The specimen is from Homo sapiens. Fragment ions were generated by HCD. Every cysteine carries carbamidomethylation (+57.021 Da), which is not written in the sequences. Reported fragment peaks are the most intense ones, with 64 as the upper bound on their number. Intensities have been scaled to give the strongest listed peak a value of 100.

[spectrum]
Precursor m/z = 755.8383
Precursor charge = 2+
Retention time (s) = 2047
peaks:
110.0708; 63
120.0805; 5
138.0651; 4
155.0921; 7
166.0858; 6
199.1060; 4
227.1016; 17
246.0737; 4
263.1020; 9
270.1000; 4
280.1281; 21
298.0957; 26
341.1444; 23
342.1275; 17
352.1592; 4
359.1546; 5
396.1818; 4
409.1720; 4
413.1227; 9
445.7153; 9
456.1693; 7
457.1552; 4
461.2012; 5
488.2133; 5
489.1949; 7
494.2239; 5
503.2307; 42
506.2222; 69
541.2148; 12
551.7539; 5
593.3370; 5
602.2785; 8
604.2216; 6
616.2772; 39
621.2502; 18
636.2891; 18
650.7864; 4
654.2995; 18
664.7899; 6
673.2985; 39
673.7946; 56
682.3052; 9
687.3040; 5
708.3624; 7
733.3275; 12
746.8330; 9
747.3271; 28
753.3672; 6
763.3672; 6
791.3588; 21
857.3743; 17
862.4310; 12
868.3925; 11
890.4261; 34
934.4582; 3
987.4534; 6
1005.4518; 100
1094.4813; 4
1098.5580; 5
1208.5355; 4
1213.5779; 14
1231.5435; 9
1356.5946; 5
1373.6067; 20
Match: HCDKLHVDPENF
Est. probability: 99%
Next best: nothing close
Modifications: only the fixed ones | Chemical formula: C65H95N19O21S | Theoretical neutral mass: 1509.6671 Da | Precursor mass error: -3.3 ppm | Bond coverage: 11 of 11
Interpreted peaks: y1 = 166.0858; y2 = 280.1281; y3 = 409.1720; y4 = 506.2222; y5 = 621.2502; y7 = 857.3743; y9 = 1098.5580; y10 = 1213.5779; y11 = 1373.6067; y11^2+ = 687.3040; b2 = 298.0957; b3 = 413.1227; b4 = 541.2148; b5 = 654.2995; b6 = 791.3588; b6^2+ = 396.1818; b7 = 890.4261; b7^2+ = 445.7153; b8 = 1005.4518; b8^2+ = 503.2307; b9^2+ = 551.7539; b10 = 1231.5435; b10^2+ = 616.2772; b11^2+ = 673.2985; y2-NH3 = 263.1020; y4-H2O = 488.2133; y4-NH3 = 489.1949; y5-NH3 = 604.2216; y11-NH3 = 1356.5946; b5-H2O = 636.2891; b8-H2O = 987.4534; b8-H2O^2+ = 494.2239; b11-NH3^2+ = 664.7899; a2 = 270.1000; a6 = 763.3672; a7 = 862.4310; prec-H2O^2+ = 746.8330; prec-NH3^2+ = 747.3271; internal-PE-CO = 199.1060; internal-PE = 227.1016; internal-PEN = 341.1444; internal-DPE = 342.1275; internal-HVD = 352.1592; internal-DPEN = 456.1693; immonium H = 110.0708; immonium F = 120.0805; b11^2+ isotope = 673.7946